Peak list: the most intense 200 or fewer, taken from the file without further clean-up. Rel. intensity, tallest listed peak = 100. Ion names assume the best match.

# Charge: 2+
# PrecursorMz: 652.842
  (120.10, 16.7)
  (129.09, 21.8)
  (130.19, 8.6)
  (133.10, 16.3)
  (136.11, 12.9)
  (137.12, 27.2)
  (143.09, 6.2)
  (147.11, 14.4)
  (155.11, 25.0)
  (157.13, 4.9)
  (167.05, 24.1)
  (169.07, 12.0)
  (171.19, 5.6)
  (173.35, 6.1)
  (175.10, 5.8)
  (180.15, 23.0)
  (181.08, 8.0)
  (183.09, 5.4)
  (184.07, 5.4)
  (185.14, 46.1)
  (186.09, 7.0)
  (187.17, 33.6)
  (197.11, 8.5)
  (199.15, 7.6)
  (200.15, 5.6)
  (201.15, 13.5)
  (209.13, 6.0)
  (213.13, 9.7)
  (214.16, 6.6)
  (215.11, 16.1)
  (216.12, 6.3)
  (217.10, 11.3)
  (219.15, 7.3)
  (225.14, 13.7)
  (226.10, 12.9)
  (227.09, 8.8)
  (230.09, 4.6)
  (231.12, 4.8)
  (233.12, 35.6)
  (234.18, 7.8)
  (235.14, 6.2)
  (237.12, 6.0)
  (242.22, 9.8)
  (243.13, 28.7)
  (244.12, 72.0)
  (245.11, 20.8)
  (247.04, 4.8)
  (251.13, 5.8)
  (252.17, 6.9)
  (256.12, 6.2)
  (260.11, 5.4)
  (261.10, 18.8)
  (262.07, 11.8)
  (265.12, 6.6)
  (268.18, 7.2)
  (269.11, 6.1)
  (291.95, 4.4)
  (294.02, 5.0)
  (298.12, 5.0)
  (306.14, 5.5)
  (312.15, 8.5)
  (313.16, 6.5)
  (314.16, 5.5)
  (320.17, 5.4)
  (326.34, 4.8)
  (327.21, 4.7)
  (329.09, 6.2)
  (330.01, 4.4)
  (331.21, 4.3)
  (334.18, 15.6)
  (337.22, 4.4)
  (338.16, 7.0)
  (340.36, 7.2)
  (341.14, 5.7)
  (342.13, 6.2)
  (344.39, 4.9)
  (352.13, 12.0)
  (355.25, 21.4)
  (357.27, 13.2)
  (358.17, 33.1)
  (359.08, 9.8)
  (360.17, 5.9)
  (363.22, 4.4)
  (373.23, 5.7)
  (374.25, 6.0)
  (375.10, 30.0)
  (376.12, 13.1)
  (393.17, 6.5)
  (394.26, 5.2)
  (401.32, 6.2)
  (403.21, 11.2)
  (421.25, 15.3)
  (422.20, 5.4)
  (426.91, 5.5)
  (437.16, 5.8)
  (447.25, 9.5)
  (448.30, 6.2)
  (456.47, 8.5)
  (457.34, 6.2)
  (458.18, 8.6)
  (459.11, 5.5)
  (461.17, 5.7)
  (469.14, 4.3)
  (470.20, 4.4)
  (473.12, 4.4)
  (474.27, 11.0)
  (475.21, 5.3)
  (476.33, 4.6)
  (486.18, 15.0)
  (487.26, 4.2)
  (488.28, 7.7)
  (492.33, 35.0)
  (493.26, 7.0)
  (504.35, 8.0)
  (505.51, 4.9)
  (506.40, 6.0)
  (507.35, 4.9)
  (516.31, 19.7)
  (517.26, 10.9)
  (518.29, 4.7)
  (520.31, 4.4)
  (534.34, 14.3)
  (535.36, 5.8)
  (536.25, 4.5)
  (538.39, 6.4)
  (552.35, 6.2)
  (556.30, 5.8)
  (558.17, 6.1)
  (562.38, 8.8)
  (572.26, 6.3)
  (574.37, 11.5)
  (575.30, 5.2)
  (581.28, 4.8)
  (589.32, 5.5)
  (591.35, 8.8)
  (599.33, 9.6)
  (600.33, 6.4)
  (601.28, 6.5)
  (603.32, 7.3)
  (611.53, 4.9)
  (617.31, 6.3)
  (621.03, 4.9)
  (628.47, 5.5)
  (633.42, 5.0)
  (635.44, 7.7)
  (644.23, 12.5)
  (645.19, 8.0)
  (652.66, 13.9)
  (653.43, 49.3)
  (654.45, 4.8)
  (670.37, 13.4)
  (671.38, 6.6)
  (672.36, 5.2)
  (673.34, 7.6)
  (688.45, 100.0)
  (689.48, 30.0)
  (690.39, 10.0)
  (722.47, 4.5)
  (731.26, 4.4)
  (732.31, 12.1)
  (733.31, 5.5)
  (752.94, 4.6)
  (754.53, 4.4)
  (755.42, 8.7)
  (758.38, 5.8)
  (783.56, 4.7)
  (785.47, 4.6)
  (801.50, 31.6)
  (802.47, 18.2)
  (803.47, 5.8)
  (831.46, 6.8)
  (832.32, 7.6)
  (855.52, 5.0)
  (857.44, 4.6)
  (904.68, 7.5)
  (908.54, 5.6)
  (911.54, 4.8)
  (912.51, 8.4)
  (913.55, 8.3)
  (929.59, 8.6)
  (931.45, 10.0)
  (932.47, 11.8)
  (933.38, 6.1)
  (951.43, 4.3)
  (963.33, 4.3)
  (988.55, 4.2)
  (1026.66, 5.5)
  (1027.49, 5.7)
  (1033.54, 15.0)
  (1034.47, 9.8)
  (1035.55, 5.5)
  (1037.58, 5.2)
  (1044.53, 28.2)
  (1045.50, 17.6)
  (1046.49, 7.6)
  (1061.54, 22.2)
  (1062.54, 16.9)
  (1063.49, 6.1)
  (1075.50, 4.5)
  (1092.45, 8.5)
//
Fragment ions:
137.12  y1-H2O
155.11  y1
233.12  a2
243.13  b2-H2O
261.10  b2
268.18  y2
337.22  y3-H2O
355.25  y3
358.17  b3-H2O
359.08  b3-H2O M+1
376.12  b3
474.27  y4-H2O
486.18  b4-H2O
492.33  y4
493.26  y4 M+1
574.37  y5-NH3
575.30  y5-NH3 M+1
591.35  y5
599.33  b5-H2O
617.31  b5
688.45  y6
689.48  y6 M+1
801.50  y7
802.47  y7 M+1
911.54  y8-H2O
912.51  y8-NH3
929.59  y8
932.47  b8-H2O
1037.58  b9
1044.53  y9
1045.50  y9 M+1
Proposed sequence: EMDQLPVHSIK(+8)
Confidence: almost certain, 99%
Modifications: a heavy SILAC label on K11 | Molecular formula: C50[13C]6H93N13[15N]2O18S | Calculated mass: 1303.6686 Da | Organism: Homo sapiens | Measured neutral mass: 1303.669 Da | Stretches of unproven order: E1-M2

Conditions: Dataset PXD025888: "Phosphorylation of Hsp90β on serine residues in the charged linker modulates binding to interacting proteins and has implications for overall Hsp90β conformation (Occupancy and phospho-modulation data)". The sample was obtained from Homo sapiens. The mass spectrometer used for acquisition was Orbitrap Fusion. MS2 resolution: low (0.5 m/z tolerance).